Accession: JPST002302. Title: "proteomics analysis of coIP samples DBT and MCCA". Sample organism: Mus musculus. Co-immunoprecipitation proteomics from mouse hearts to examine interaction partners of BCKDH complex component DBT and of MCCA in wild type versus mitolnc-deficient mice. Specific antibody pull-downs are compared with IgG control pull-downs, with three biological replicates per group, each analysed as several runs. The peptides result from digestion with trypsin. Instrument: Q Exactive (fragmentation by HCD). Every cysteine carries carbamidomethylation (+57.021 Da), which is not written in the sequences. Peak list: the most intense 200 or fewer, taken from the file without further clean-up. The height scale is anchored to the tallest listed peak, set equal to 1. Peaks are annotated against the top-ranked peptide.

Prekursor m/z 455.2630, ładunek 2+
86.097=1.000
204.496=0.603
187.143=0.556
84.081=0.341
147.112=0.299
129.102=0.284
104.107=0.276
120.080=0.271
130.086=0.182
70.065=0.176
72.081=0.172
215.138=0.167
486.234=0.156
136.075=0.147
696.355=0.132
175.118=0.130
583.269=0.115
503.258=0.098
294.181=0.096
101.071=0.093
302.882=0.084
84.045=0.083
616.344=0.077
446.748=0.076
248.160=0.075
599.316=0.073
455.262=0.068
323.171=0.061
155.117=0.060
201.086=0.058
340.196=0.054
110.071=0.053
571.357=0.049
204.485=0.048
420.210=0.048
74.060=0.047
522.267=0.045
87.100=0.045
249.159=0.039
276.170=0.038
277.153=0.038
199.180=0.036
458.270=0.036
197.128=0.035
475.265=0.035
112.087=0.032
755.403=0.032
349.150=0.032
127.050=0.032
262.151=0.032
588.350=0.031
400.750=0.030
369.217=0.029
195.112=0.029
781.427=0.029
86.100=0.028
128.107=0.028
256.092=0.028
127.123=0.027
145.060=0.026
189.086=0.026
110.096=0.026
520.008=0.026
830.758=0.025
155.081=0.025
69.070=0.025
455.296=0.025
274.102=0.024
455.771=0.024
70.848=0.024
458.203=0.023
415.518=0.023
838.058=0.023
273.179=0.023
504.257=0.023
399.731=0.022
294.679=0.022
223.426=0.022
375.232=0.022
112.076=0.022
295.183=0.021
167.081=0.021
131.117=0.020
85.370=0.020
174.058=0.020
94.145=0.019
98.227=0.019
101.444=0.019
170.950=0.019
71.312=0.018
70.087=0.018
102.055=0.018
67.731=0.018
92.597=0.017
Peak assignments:
* 84.045 = Q-NH3 immonium
* 84.081 = K-NH3 immonium
* 86.097 = L/I immonium
* 87.100 = L/I immonium M+1
* 101.071 = Q immonium
* 120.080 = F immonium
* 127.123 = a1
* 129.102 = y1-H2O
* 130.086 = y1-NH3
* 136.075 = Y immonium
* 147.112 = y1
* 155.117 = b1
* 195.112 = b2-NH3
* 276.170 = y2-H2O
* 277.153 = y2-NH3
* 294.181 = y2
* 295.183 = y2 M+1
* 323.171 = b3-NH3
* 340.196 = b3
* 349.150 = int(GQY)
* 446.748 = precursor-NH3 2+
* 455.262 = precursor 2+
* 475.265 = a4
* 486.234 = b4-NH3
* 503.258 = b4
* 504.257 = b4 M+1
* 588.350 = a5
* 599.316 = b5-NH3
* 616.344 = b5
* 755.403 = y6
Proposed peptide: (+26)-KGQYIFK (90%)
PTMs: an acetaldehyde adduct on the N-terminus
Theoretical neutral mass: 908.5120 Da
Intensity explained: 49%
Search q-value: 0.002
Order taken from the database: G2-Q3